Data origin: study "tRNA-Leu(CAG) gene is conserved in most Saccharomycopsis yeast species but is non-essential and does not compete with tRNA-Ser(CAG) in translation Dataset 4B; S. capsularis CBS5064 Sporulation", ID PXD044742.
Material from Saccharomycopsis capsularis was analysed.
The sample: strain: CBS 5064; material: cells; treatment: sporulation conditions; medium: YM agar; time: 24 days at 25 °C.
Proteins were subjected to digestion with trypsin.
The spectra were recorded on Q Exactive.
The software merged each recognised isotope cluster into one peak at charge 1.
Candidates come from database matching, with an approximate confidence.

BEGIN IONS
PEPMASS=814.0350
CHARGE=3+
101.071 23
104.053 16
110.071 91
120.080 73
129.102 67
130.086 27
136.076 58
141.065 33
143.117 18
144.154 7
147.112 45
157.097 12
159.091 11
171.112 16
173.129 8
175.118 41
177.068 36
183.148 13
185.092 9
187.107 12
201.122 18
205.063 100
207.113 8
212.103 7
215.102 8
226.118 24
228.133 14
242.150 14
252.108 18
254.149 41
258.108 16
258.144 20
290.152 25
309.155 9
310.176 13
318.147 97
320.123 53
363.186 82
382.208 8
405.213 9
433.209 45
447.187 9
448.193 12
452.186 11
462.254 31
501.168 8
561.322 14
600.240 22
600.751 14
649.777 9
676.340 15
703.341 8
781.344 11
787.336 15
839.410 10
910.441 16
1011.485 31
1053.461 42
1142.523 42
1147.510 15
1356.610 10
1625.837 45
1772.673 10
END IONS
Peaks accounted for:
  147.112 y1+
  363.186 y3+
  462.254 y4+
  561.322 y5+
  676.340 y6+
  839.410 y7+
  910.441 y8+
  1011.485 y9+
  1142.523 y10+
  205.063 b2+
  318.147 b3+
  600.240 b10++
  649.777 b11++
  1147.510 b20++
  129.102 y1-H2O+
  130.086 y1-NH3+
  258.144 y2-H2O+
  1053.461 y18-NH3++
  141.065 b2-CH4SO+
  254.149 b3-CH4SO+
  382.208 b4-CH4SO+
  177.068 a2+
  290.152 a3+
  143.117 internal GL-CO
  171.112 internal GL
  187.107 internal VS
  215.102 internal DV
  242.150 internal LQ
  252.108 internal NH
  258.108 internal QE
  101.071 imm(Q)
  104.053 imm(M)
  110.071 imm(H)
  136.076 imm(Y)
Suggested sequence: M[Oxidation]GLQEC[Carbamidomethyl]VNHNVMTAYDVVSEK
Confidence in the match: 0.99
Mass error: -1.5 ppm; Intensity explained: 68%; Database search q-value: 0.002; Neutral mass: 2439.083 Da; Residues the ladder does not order: M1-G2, Q4-N10, S19-E20